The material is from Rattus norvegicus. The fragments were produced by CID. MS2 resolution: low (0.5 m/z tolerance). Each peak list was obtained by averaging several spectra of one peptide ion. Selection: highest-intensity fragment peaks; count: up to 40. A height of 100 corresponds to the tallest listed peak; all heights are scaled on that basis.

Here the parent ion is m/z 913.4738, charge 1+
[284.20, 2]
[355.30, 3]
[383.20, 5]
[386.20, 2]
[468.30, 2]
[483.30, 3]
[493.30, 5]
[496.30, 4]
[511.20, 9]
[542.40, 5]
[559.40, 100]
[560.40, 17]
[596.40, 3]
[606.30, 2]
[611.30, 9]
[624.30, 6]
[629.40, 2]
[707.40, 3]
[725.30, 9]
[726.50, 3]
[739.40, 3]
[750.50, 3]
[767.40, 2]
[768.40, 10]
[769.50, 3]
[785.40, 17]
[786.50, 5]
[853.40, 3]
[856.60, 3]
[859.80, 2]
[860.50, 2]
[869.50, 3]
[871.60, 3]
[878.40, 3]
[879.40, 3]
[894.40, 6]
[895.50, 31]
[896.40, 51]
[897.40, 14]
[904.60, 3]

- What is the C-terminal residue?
  R, arginine.

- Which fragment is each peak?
  559.40 y5, 785.40 y7, 511.20 b6, 768.40 y7-17, 895.50 precursor-18, 896.40 precursor-17, 560.40 y5 13C, 769.50 y7-17 13C, 786.50 y7 13C

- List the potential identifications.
  * GAPEGVIDR (0.99)

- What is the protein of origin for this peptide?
  Sarcoplasmic/endoplasmic reticulum calcium ATPase 1 (Atp2a1, Q64578), residues 516 to 524; the same sequence is also encoded elsewhere (other genes: 1).

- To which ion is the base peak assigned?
  m/z 559.40 is due to y5, that is, the last 5 residues (GVIDR), charge 1+.

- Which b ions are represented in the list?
  b6.

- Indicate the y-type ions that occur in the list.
  y5 and y7.